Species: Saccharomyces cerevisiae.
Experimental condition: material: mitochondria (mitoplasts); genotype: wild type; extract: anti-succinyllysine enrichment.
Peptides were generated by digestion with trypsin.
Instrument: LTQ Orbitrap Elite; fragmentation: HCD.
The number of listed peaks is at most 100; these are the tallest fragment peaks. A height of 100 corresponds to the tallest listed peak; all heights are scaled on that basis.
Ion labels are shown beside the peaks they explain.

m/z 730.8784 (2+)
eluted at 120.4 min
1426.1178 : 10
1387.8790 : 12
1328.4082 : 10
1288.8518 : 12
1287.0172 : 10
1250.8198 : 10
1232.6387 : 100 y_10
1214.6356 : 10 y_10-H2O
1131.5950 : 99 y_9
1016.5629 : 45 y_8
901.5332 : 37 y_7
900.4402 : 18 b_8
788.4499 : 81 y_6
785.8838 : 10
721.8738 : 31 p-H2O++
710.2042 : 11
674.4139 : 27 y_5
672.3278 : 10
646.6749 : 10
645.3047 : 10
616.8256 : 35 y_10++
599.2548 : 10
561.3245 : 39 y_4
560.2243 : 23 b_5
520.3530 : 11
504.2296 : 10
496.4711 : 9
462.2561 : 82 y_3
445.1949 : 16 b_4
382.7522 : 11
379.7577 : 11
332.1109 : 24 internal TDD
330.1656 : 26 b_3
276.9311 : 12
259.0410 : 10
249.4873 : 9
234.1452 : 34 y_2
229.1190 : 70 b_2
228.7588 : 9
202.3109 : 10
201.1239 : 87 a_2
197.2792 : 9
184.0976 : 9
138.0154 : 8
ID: DLTDDINLVK(+100.02)SK
Confidence: 98%
Lower-ranked matches: -
PTMs: succinylation on K10
Elemental formula: C62H105N15O25
Precursor mass error: +1.1 ppm
Explained intensity: 78%
Bonds covered: 9 of 11
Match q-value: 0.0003
Protein match: Protein MSS51, mitochondrial (MSS51, P32335)
Position in protein: 373-384
Residues the ladder does not order: D1-L2, S11-K12